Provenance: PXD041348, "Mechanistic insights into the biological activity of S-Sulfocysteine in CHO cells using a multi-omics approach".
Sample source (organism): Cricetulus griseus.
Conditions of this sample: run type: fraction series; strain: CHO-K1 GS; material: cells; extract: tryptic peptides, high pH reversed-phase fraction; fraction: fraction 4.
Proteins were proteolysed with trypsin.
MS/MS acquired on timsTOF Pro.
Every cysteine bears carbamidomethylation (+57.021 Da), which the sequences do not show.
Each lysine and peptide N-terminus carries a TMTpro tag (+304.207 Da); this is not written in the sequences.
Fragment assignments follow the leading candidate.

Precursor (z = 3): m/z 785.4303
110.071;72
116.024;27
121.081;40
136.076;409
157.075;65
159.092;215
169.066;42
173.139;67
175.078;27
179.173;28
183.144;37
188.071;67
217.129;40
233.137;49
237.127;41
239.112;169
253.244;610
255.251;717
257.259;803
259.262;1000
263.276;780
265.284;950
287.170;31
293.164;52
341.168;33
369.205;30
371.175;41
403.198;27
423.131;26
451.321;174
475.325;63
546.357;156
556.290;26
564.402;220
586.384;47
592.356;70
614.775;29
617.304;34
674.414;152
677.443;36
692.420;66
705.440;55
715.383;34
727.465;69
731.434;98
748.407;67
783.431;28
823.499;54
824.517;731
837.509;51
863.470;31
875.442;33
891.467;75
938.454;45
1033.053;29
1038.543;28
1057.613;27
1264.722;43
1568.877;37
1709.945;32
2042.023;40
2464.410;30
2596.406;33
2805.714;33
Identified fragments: immonium Y 136.076, internal CFD 423.131, y1 451.321, b2 475.325, b3 546.357, y2 564.402, y7-18(2+) 592.356, b4 674.414, y3 727.465, b5 731.434, y4 824.517, a6 863.470, b6 891.467, b7 1038.543
Hits:
#1 GLAQGCFDYTIPYIK: 99%
Monoisotopic mass: 2353.2637 Da
Precursor error: +2.3 ppm
Matched intensity: 25%
Bond coverage: 10 of 14
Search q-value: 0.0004
Neutral mass: 2353.269 Da
Cleavage: one end was not made by the enzyme
Order not shown by the fragments: G1-L2, D8-I11